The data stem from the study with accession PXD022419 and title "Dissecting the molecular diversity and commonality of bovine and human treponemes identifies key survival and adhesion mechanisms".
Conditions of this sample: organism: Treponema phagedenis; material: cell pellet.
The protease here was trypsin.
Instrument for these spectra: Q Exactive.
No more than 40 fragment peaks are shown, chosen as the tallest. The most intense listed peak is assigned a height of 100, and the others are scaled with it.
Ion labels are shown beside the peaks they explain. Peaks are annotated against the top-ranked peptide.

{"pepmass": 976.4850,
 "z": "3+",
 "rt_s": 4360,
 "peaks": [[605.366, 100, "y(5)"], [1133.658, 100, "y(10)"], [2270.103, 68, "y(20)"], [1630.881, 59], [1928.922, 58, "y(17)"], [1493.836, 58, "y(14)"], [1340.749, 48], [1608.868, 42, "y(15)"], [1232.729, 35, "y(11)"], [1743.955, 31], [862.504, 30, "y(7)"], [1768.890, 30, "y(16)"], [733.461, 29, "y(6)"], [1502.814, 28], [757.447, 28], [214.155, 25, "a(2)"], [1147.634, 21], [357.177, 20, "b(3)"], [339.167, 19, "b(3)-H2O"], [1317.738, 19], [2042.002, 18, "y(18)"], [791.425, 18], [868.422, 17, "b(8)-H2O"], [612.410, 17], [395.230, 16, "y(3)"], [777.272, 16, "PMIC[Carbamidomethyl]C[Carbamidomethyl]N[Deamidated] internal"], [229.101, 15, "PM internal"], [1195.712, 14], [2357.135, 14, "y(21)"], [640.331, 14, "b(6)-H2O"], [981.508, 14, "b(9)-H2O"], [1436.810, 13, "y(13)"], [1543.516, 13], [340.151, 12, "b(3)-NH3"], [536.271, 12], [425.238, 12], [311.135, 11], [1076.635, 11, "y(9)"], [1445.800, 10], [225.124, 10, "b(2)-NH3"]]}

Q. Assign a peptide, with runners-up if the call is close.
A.
1. QLDLTSPMIC[Carbamidomethyl]C[Carbamidomethyl]N[Deamidated]GGFVGTIEKPLFTK | 99%

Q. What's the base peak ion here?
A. m/z 605.366 is identified as y(5), representing the last 5 residues (PLFTK), charge 1+.

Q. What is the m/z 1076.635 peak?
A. It is y(9) at m/z 1076.635: the last 9 residues (TIEKPLFTK), charge 1+.

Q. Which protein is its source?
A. Cof-like hydrolase (FUT82_11570, A0A0B7GVP6, Treponema phagedenis), residues 59 to 84.